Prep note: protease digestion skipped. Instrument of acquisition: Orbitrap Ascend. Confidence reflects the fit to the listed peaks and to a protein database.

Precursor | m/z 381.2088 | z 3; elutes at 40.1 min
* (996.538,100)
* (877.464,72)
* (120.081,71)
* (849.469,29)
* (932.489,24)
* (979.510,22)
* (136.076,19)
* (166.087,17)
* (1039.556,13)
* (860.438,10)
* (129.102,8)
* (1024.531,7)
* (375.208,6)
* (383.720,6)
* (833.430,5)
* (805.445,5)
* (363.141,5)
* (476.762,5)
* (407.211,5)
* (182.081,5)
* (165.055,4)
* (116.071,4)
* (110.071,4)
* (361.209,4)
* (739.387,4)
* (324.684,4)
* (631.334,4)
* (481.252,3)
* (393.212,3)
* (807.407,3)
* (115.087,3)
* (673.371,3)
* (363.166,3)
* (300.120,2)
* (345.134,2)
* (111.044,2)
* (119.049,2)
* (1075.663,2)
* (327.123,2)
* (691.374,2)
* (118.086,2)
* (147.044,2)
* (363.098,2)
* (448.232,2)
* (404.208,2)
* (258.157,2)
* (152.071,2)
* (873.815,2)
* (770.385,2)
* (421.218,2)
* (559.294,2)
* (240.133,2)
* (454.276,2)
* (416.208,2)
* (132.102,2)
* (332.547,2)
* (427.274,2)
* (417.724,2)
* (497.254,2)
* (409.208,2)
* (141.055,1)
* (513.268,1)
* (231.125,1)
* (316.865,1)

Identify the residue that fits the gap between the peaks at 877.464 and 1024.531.
The two peaks differ by 147.067; this matches phenylalanine (F), residue mass 147.068.

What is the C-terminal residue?
V, that is, valine.

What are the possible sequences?
TRYARTQFV, confident, 99%

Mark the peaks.
996.538: a8, 877.464: b7, 120.081: immonium F, 849.469: a7, 136.076: immonium Y, 860.438: b7-NH3, 1024.531: b8, 375.208: b6^2, 361.209: y6^2, 324.684: b5^2, 631.334: b5-NH3, 393.212: y3, 118.086: y1, 258.157: b2, 421.218: b3

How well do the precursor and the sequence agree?
m/z calculated: 381.2086. Resulting error: +0.5 ppm.

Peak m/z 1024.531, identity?
Assignment for m/z 1024.531: b8, i.e. the first 8 residues (TRYARTQF), charge 1+.

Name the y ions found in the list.
y1, y3 and y6.

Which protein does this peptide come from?
AP-3 complex subunit beta-1 (AP3B1, O00203), residues 249 to 257.